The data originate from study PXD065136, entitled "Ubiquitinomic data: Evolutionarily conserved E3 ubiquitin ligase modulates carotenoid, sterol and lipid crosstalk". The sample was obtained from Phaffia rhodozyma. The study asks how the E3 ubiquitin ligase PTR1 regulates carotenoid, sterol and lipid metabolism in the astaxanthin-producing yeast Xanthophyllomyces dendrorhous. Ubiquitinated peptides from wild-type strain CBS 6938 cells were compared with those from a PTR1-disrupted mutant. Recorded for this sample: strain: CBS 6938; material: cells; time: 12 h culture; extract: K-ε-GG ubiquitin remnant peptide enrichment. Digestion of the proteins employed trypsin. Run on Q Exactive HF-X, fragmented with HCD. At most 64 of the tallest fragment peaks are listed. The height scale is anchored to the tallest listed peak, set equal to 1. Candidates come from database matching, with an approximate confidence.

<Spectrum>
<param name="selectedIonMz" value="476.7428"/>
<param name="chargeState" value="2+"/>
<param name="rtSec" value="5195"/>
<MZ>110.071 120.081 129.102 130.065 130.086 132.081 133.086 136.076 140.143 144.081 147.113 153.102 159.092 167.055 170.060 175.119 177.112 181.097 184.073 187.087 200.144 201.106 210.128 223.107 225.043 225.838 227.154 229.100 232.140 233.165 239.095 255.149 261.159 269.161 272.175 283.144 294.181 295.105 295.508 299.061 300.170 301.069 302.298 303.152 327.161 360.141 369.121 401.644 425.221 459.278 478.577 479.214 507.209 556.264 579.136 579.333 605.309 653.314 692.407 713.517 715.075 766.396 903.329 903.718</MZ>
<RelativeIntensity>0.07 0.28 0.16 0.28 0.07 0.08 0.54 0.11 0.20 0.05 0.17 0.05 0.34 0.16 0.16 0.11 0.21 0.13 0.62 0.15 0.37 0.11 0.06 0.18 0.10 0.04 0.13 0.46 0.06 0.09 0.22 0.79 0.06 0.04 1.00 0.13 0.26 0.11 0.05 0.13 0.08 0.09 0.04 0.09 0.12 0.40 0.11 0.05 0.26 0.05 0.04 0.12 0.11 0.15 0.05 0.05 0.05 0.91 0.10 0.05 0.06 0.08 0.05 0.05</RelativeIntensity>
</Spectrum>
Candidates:
1. WLPMMFK | 0.99
Precursor error: -0.0 ppm; Explained intensity: 38%; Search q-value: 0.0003; Neutral mass: 951.471 Da; Order taken from the database: none
What each peak is: 120.081: imm(F), 129.102: y1-18, 130.086: y1-17, 147.113: y1, 159.092: imm(W), 272.175: a2, 294.181: y2, 300.170: b2, 327.161: y5(2+), 360.141: internal PMM, 425.221: y3, 507.209: internal PMMF, 556.264: y4, 653.314: y5, 766.396: y6